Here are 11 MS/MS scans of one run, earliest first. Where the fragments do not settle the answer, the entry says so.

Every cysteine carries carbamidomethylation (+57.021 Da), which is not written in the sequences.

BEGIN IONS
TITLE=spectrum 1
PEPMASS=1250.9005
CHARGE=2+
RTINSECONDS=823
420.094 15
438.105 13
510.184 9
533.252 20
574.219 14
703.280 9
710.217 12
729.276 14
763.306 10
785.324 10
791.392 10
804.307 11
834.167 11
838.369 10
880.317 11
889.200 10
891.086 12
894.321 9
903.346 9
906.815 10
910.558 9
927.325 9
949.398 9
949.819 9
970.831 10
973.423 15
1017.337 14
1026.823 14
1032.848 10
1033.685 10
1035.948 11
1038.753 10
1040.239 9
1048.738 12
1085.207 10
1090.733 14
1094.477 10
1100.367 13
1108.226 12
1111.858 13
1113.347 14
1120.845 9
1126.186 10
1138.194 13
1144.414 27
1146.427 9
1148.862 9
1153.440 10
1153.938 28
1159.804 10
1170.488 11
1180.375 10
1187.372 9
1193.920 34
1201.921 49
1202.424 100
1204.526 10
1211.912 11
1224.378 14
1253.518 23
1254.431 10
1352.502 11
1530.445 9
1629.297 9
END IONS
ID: GFEEEHKDS[+79.9663]DDDSS[+79.9663]DDEQEK (about even); else GFEEEHKDS[+79.9663]DDDS[+79.9663]SDDEQEK (about even)
Taxon: Homo sapiens
Observed mass: 2499.786 Da
Peak assignments for the leading candidate:
m/z 533.252: y4
m/z 763.306: y6 +DD
m/z 1017.337: y8 +SS[+79.9663]
m/z 1148.862: y18(2+)
m/z 729.276: b6
m/z 1254.431: b10
m/z 1113.347: b18(2+)
m/z 970.831: y16-H3PO4(2+)
m/z 574.219: b5-H2O
m/z 1201.921: p-H3PO4(2+)
m/z 1202.424: p-H3PO4(2+) 13C

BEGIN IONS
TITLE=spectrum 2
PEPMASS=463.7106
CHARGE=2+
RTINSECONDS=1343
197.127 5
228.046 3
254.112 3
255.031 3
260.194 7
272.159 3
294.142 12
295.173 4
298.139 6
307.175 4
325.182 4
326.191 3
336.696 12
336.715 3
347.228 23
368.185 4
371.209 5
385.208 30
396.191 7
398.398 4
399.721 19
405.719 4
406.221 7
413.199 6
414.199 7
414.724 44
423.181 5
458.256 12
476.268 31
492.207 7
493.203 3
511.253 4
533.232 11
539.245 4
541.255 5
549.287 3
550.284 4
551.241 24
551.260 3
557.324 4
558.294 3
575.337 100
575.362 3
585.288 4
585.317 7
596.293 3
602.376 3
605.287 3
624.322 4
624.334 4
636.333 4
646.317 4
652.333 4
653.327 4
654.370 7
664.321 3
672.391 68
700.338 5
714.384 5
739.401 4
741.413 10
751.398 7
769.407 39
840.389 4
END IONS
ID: SS[+79.9663]PVESLK (highly likely)
Matched intensity: 52%
Cleavages seen: 5 of 7
Taxon: Homo sapiens
Observed mass: 925.407 Da
Peak assignments:
m/z 260.194: y2 +LK
m/z 347.228: y3 +S
m/z 476.268: y4 +E
m/z 575.337: y5 +V
m/z 672.391: y6 +P
m/z 336.696: y6(2+)
m/z 458.256: y4-H2O
m/z 557.324: y5-H2O
m/z 654.370: y6-H2O
m/z 741.413: y7-H3PO4
m/z 371.209: y7-H3PO4(2+)
m/z 254.112: b3-H3PO4
m/z 414.724: p-H3PO4(2+)
m/z 197.127: internal-PV
m/z 413.199: internal-PVES

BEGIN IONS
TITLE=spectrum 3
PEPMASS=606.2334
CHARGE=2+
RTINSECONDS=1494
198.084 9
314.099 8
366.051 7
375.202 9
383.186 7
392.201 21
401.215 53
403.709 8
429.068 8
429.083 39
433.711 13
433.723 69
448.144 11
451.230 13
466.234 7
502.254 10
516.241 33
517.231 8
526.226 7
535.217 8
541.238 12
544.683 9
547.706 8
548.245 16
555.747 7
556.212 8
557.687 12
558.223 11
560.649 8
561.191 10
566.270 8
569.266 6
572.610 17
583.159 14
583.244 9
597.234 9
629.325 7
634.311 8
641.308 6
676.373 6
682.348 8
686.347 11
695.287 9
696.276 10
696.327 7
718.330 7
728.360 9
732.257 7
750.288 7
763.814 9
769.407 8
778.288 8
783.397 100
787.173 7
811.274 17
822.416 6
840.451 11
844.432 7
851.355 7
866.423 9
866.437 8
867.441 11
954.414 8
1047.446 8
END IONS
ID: CST[+79.9663]PGLDPER (highly likely); else CS[+79.9663]TPGLDPER (less likely)
Matched intensity: 46%
Cleavages seen: 6 of 9
Taxon: Homo sapiens
Observed mass: 1210.452 Da
Peak assignments for the leading candidate:
m/z 401.215: y3 +PER
m/z 516.241: y4 +D
m/z 629.325: y5 +L
m/z 686.347: y6 +G
m/z 783.397: y7 +P
m/z 392.201: y7(2+)
m/z 526.226: y9(2+) +ST[+79.9663]
m/z 429.083: b3 +CST[+79.9663]
m/z 583.159: b5 +PG
m/z 811.274: b7 +LD
m/z 866.437: y8-H3PO4
m/z 433.723: y8-H3PO4(2+)
m/z 597.234: p-H2O(2+)

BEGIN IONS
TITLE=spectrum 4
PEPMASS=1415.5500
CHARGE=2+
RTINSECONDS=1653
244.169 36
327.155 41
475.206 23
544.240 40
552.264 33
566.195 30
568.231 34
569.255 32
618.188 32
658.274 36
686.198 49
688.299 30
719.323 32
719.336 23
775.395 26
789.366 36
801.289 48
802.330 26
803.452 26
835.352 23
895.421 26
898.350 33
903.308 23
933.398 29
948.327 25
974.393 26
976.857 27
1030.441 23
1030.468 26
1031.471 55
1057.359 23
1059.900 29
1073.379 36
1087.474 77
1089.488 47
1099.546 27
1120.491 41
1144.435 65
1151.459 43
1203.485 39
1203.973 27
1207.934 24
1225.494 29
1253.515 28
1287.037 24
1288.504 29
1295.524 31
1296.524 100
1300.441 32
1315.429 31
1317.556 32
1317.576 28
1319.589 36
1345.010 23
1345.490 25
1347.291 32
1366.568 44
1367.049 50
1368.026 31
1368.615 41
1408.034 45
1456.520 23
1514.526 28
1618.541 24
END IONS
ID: AAPSS[+79.9663]EGDSCDGVEATEGPGSADTEEPK (less likely); else AAPSSEGDS[+79.9663]CDGVEATEGPGSADTEEPK (less likely); else AAPS[+79.9663]SEGDSCDGVEATEGPGSADTEEPK (less likely); else AAPSSEGDSCDGVEAT[+79.9663]EGPGSADTEEPK (less likely)
Taxon: Homo sapiens
Observed mass: 2829.085 Da
Peak assignments for the leading candidate:
m/z 244.169: y2 +PK
m/z 789.366: y7
m/z 933.398: y9 +GS
m/z 1030.468: y10 +P
m/z 1087.474: y11 +G
m/z 1317.576: y13 +TE
m/z 1203.485: y24-H3PO4(2+)
m/z 1295.524: y26-H3PO4(2+)
m/z 1366.568: p-H3PO4(2+)

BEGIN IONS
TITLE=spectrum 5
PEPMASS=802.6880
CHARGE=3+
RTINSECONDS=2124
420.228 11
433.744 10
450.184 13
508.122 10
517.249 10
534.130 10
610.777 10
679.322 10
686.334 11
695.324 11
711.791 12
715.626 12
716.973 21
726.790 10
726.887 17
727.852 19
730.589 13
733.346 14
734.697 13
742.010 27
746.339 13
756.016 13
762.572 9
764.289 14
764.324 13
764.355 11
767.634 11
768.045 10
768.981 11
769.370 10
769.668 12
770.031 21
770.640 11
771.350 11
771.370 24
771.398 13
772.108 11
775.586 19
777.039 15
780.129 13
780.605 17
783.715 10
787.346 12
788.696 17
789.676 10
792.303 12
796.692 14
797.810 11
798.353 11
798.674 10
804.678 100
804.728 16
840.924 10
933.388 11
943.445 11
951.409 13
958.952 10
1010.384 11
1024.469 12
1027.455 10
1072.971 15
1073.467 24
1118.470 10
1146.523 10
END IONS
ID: GSIY[+79.9663]HSVEGPLTGHGESIQDSR (less likely); else GSIYHSVEGPLTGHGES[+79.9663]IQDSR (less likely); else GSIYHS[+79.9663]VEGPLTGHGESIQDSR (less likely)
Observed mass: 2405.042 Da
Peak assignments for the leading candidate:
m/z 1010.384: b9
m/z 610.777: b11(2+) +PL
m/z 951.409: b18(2+)
m/z 1072.971: b20(2+) +QD
m/z 770.031: p-H3PO4(3+)
m/z 796.692: p-H2O(3+)
m/z 1073.467: b20(2+) 13C

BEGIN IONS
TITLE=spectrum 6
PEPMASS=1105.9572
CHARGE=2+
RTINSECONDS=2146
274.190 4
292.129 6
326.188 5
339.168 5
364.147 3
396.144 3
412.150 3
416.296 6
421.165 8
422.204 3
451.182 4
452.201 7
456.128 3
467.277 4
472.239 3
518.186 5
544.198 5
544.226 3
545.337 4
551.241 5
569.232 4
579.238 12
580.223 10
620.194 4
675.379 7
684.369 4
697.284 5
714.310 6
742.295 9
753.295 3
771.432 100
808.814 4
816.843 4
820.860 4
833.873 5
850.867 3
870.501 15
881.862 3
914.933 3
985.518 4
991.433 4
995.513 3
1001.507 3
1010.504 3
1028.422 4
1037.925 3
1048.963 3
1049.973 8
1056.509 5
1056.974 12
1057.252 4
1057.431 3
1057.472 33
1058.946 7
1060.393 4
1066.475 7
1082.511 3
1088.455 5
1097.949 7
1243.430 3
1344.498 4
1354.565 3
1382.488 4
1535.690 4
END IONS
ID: SAYQEYDS[+79.9663]DSDVPEELKR (about even); else SAYQEYDSDS[+79.9663]DVPEELKR (less likely)
Taxon: Homo sapiens
Observed mass: 2209.900 Da
Peak assignments for the leading candidate:
m/z 416.296: y3 +LKR
m/z 545.337: y4 +E
m/z 771.432: y6 +PE
m/z 870.501: y7 +V
m/z 985.518: y8 +D
m/z 816.843: y13(2+)
m/z 579.238: b5
m/z 742.295: b6 +Y
m/z 1243.430: b11-H3PO4
m/z 551.241: a5
m/z 714.310: a6
m/z 1056.974: p-H3PO4(2+)

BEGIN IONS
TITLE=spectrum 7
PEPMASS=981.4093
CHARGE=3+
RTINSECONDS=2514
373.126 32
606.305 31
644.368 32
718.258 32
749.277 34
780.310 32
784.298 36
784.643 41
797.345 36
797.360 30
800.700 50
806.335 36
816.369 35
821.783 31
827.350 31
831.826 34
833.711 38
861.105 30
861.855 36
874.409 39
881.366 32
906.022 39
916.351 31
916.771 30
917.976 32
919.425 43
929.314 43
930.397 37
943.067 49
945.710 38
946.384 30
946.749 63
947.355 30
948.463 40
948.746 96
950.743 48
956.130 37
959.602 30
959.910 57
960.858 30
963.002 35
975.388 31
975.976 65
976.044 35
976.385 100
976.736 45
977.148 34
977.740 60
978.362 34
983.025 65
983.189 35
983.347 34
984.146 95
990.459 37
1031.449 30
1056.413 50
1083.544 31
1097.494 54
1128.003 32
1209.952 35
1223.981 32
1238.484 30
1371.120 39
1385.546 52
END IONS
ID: HLES[+79.9663]SDEDEKM[+15.9949]DEESAQIEEVLQR (about even); else HLESS[+79.9663]DEDEKM[+15.9949]DEESAQIEEVLQR (less likely)
Observed mass: 2941.206 Da
Peak assignments for the leading candidate:
m/z 644.368: y5
m/z 1097.494: y18(2+)
m/z 929.314: b15(2+)
m/z 780.310: b7-H3PO4
m/z 948.746: p-H3PO4(3+)

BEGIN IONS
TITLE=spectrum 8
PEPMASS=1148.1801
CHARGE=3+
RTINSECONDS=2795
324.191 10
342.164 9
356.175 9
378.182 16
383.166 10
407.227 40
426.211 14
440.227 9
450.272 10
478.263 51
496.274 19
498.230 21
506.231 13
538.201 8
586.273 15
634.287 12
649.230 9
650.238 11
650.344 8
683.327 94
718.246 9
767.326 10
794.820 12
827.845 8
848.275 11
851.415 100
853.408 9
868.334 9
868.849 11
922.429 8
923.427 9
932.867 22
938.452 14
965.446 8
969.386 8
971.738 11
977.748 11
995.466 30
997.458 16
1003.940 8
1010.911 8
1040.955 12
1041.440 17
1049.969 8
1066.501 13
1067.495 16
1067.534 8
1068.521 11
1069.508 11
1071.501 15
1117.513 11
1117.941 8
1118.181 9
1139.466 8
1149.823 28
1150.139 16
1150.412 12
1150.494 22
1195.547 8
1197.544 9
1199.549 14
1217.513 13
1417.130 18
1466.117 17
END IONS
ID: QVLTAPGS[+79.9663]AGQPRSEDEDSLEEAGSPAPGPCPR (about even); else QVLTAPGSAGQPRS[+79.9663]EDEDSLEEAGSPAPGPCPR (less likely); else QVLTAPGSAGQPRSEDEDS[+79.9663]LEEAGSPAPGPCPR (less likely)
Taxon: Homo sapiens
Observed mass: 3441.518 Da
Peak assignments for the leading candidate:
m/z 586.273: y5
m/z 683.327: y6 +P
m/z 342.164: y6(2+)
m/z 851.415: y8 +PA
m/z 426.211: y8(2+)
m/z 938.452: y9 +S
m/z 995.466: y10 +G
m/z 1066.501: y11 +A
m/z 1195.547: y12 +E
m/z 1041.440: y20-H2O(2+)
m/z 324.191: b3-NH3
m/z 496.274: b5-NH3
m/z 650.344: b7-NH3
m/z 853.408: b17-H3PO4(2+)
m/z 1067.495: y11 13C

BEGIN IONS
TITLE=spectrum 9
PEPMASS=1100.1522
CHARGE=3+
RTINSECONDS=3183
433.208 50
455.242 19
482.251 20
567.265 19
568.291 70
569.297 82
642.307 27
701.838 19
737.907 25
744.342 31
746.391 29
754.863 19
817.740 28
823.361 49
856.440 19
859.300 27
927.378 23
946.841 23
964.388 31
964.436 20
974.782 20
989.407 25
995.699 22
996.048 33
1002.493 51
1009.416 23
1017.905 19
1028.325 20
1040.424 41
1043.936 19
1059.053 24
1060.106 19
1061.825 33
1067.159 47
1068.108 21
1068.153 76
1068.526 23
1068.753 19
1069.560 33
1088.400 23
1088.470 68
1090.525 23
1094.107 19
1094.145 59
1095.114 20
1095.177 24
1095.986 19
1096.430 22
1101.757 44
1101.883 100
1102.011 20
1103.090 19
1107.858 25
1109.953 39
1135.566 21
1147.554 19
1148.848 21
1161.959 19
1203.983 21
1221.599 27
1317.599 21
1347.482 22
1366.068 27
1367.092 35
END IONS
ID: LPELDPRGSDEENLDSETSAS[+79.9663]TESLLEER (less likely); else LPELDPRGSDEENLDS[+79.9663]ETSASTESLLEER (less likely); else LPELDPRGS[+79.9663]DEENLDSETSASTESLLEER (less likely); else LPELDPRGSDEENLDSETS[+79.9663]ASTESLLEER (less likely)
Observed mass: 3297.435 Da
Peak assignments for the leading candidate:
m/z 746.391: y6
m/z 1109.953: y19(2+)
m/z 1366.068: y24(2+)
m/z 568.291: b5
m/z 1203.983: b22-NH3(2+)
m/z 1094.145: p-H2O(3+)

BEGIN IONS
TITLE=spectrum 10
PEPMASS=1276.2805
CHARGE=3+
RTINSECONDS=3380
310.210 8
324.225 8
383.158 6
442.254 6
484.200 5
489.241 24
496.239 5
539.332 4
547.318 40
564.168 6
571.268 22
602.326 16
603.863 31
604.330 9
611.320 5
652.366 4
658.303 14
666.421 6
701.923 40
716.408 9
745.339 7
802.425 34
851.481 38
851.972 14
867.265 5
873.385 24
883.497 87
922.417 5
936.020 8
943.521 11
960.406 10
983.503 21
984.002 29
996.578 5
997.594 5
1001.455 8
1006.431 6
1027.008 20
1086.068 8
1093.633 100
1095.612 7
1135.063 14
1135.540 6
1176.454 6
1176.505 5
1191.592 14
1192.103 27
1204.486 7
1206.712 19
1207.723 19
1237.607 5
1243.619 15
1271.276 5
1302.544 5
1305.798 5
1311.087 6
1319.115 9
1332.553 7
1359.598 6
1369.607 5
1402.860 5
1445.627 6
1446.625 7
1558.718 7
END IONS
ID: VSEPGTSSQQSDEILSES[+79.9663]PSPSDPVLPLPALIQEGR (about even); else VSEPGTSSQQSDEILSESPS[+79.9663]PSDPVLPLPALIQEGR (less likely)
Taxon: Homo sapiens
Observed mass: 3825.820 Da
Peak assignments for the leading candidate:
m/z 489.241: y4
m/z 602.326: y5 +I
m/z 883.497: y8 +PAL
m/z 442.254: y8(2+)
m/z 996.578: y9 +L
m/z 1093.633: y10 +P
m/z 547.318: y10(2+)
m/z 1206.712: y11 +L
m/z 603.863: y11(2+)
m/z 1305.798: y12 +V
m/z 1402.860: y13 +P
m/z 701.923: y13(2+)
m/z 851.481: y16(2+) +PSD
m/z 943.521: y18(2+) +PS
m/z 1027.008: y19(2+) +S[+79.9663]
m/z 1135.063: y21(2+) +SE
m/z 1191.592: y22(2+) +L
m/z 571.268: b6
m/z 658.303: b7 +S
m/z 745.339: b8 +S
m/z 873.385: b9 +Q
m/z 1001.455: b10 +Q
m/z 1332.553: b13 +SDE
m/z 1445.627: b14 +I
m/z 1558.718: b15 +L
m/z 1086.068: y21-H3PO4(2+)
m/z 1243.619: p-H3PO4(3+)
m/z 310.210: internal-PVL
m/z 324.225: internal-LPL
m/z 484.200: internal-PSPSD
m/z 496.239: internal-PSDPV
m/z 652.366: internal-PALIQE
m/z 1192.103: y22(2+) 13C
m/z 1207.723: y11 13C
m/z 1446.625: b14 13C

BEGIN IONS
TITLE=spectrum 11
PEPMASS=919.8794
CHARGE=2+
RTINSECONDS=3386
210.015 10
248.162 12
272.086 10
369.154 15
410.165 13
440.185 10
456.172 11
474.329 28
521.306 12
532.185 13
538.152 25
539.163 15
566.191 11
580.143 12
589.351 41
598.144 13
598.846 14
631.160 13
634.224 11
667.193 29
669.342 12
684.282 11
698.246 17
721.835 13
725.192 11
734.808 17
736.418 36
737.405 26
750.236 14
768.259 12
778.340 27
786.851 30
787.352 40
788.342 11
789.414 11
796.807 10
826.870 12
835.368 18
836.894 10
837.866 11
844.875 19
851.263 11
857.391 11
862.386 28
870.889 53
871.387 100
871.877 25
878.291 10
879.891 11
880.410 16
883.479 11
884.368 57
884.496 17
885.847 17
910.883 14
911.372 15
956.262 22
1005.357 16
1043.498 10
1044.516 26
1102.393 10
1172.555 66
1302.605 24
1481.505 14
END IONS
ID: APSS[+79.9663]DEECFFDLLTK (highly likely); else APS[+79.9663]SDEECFFDLLTK (less likely)
Matched intensity: 51%
Cleavages seen: 8 of 14
Taxon: Homo sapiens
Observed mass: 1837.744 Da
Peak assignments for the leading candidate:
m/z 248.162: y2 +TK
m/z 474.329: y4 +LL
m/z 589.351: y5 +D
m/z 736.418: y6 +F
m/z 883.479: y7 +F
m/z 1172.555: y9 +EC
m/z 884.368: y14(2+)
m/z 538.152: b5
m/z 667.193: b6 +E
m/z 956.262: b8 +EC
m/z 786.851: y13-H3PO4(2+)
m/z 835.368: y14-H3PO4(2+)
m/z 1005.357: b9-H3PO4
m/z 870.889: p-H3PO4(2+)
m/z 910.883: p-H2O(2+)
m/z 911.372: p-NH3(2+)
m/z 410.165: internal-FFD
m/z 566.191: internal-EECF
m/z 725.192: internal-PSS[+79.9663]DEE
m/z 787.352: y13-H3PO4(2+) 13C
m/z 871.387: p-H3PO4(2+) 13C

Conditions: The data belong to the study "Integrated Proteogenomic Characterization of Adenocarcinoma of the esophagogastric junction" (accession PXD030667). Species: Homo sapiens. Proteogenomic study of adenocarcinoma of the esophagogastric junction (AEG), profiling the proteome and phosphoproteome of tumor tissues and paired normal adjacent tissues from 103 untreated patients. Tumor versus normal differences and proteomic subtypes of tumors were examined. The proteins were cleaved with trypsin. Data acquired on autoflex.